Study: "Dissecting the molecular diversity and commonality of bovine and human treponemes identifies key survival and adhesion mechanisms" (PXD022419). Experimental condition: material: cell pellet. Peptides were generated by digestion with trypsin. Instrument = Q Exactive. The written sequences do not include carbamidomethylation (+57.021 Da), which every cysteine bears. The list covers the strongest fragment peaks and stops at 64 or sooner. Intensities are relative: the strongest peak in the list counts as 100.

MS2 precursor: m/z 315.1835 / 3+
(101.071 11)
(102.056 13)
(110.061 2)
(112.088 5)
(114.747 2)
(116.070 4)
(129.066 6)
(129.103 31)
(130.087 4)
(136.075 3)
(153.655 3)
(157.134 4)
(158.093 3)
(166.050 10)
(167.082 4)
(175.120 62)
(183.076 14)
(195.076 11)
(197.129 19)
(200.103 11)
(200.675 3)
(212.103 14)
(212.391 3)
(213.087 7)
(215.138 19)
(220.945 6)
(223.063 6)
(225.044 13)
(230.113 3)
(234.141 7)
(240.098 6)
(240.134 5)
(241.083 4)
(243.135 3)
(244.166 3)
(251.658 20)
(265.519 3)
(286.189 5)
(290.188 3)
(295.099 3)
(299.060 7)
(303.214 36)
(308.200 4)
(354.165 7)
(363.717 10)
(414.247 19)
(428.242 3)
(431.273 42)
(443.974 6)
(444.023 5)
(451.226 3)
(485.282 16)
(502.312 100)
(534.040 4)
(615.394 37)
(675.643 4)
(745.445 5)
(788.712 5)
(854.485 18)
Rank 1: AQELAQKR (very strong)
Calculated mass: 942.5247 Da
Cleavages seen: 6 of 7
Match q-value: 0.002
Observed mass: 942.529 Da
Residues the ladder does not order: A1-Q2
Peak labels:
| m/z | ion |
|---|---|
| 101.071 | Q immonium |
| 102.056 | E immonium |
| 112.088 | R-NH3 immonium |
| 158.093 | y(1)-NH3 |
| 175.120 | y(1) |
| 183.076 | b(2)-NH3 |
| 200.103 | b(2) |
| 215.138 | int(EL-CO) |
| 243.135 | int(EL) |
| 251.658 | y(4)++ |
| 286.189 | y(2)-NH3 |
| 303.214 | y(2) |
| 308.200 | y(5)++ |
| 363.717 | y(6)-H2O++ |
| 414.247 | y(3)-NH3 |
| 428.242 | y(7)-NH3++ |
| 431.273 | y(3) |
| 485.282 | y(4)-NH3 |
| 502.312 | y(4) |
| 615.394 | y(5) |
| 854.485 | y(7)-H2O |